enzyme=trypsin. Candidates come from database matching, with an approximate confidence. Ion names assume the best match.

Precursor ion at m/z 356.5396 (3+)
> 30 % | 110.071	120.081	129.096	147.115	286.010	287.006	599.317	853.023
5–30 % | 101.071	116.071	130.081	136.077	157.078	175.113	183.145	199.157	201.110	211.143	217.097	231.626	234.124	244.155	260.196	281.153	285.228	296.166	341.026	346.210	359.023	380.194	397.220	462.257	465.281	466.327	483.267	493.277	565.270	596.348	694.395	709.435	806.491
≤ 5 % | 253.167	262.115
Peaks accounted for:
mz,ion
147.115,y1
346.210,y4
483.267,y5
596.348,y6
709.435,y7
806.491,y8
262.115,b2
397.220,b7++
234.124,a2
110.071,immonium H
120.081,immonium F
Ranking:
1) FNPLLHAGAK - confident
Modifications: none
Molecular formula: C50H78N14O12
Theoretical neutral mass: 1066.5924 Da
Precursor mass error: +4.3 ppm
Intensity explained: 28%
Bond coverage: 7 of 9
Observed mass: 1066.597 Da
Residues whose order the peaks leave open: F1-N2, G8-A9